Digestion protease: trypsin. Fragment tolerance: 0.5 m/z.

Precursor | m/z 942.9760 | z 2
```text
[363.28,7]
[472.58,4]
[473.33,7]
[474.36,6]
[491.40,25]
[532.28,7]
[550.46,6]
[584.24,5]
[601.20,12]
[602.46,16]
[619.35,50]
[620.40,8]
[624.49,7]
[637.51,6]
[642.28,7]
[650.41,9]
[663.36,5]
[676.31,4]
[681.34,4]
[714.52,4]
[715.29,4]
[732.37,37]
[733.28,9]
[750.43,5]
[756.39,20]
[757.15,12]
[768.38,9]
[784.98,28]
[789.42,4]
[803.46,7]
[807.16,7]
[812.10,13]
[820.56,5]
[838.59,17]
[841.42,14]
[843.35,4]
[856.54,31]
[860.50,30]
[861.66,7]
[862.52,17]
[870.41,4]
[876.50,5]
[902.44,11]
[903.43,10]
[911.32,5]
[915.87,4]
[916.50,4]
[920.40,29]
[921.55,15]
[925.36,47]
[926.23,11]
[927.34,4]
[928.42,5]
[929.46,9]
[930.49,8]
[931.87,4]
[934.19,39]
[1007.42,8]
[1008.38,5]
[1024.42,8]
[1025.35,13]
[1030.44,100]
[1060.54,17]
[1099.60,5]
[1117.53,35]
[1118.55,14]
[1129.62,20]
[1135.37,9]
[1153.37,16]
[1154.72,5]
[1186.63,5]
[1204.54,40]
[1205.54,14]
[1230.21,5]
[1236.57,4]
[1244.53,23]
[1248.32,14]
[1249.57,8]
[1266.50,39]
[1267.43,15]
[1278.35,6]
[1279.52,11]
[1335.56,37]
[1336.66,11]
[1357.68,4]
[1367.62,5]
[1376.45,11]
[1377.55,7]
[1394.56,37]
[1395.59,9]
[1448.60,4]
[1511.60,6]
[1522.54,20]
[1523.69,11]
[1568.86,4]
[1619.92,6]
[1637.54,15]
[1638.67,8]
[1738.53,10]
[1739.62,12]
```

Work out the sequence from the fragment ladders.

Precursor record: m/z 942.9760 | charge 2+ | neutral mass 1883.937 Da.

y series | from C-terminus | start H2O + H+ (19.018):
y(n) 363.28: +344.26 = a gap that this step does not resolve
y(n) 491.40: +128.12 = K/Q
y(n) 619.35: +127.95 = K/Q
y(n) 732.37: +113.02 = L/I
y(n) 860.50: +128.13 = K/Q
y(n) 1060.54: +200.04 = possibly A + E, or C + P, or L/I + S, or T + V
y(n) 1117.53: +56.99 = G
y(n) 1204.54: +87.01 = S
y(n) 1335.56: +131.02 = M
y(n) 1448.60: +113.04 = L/I
From the final y ion to the full peptide (MH+): 436.34 = a gap that this step does not resolve

b series, read from the N-terminus, starting from a proton (1.007):
b(n) 681.34: +680.33 = a gap that this step does not resolve
b(n) 768.38: +87.04 = S
b(n) 1025.35: +256.97 = possibly A + W, or E + K/Q, or R + T
b(n) 1153.37: +128.02 = K/Q
b(n) 1266.50: +113.13 = L/I
b(n) 1394.56: +128.06 = K/Q
b(n) 1522.54: +127.98 = K/Q
b(n) 1637.54: +115.00 = D
b(n) 1738.53: +100.99 = T
From the last b ion up to MH+ less water: 128.40 = K/Q

Combined: <gap 436.34>LMSG<gap 200.04>(K/Q)L(K/Q)(K/Q)DT(K/Q). These steps give only the mass of each gap. I and L are not distinguished.

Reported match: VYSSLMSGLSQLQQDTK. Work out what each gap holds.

436.34: VYSS, 436.196 by calculation
200.04: LS, 200.116 by calculation
Calculated mass 1883.930 Da; observed 1883.937 Da.

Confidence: high, 99%
Assigned peaks: 363.28 = y3; 491.40 = y4; 532.28 = b5-H2O; 601.20 = y5-H2O; 619.35 = y5; 620.40 = y5 M+1; 663.36 = b6-H2O; 681.34 = b6; 715.29 = y6-NH3; 732.37 = y6; 733.28 = y6 M+1; 750.43 = b7-H2O; 768.38 = b7; 807.16 = b8-H2O; 812.10 = y15^2; 843.35 = y7-NH3; 860.50 = y7; 861.66 = y7 M+1; 920.40 = b9-H2O; 921.55 = b9-H2O M+1; 929.46 = y8-H2O; 934.19 = parent-H2O^2; 1007.42 = b10-H2O; 1008.38 = b10-H2O M+1; 1025.35 = b10; 1060.54 = y9; 1099.60 = y10-H2O; 1117.53 = y10; 1118.55 = y10 M+1; 1135.37 = b11-H2O; 1153.37 = b11; 1186.63 = y11-H2O; 1204.54 = y11; 1205.54 = y11 M+1; 1249.57 = b12-NH3; 1266.50 = b12; 1267.43 = b12 M+1; 1335.56 = y12; 1336.66 = y12 M+1; 1394.56 = b13; 1395.59 = b13 M+1; 1448.60 = y13; 1522.54 = b14; 1523.69 = b14 M+1; 1637.54 = b15; 1638.67 = b15 M+1; 1738.53 = b16; 1739.62 = b16 M+1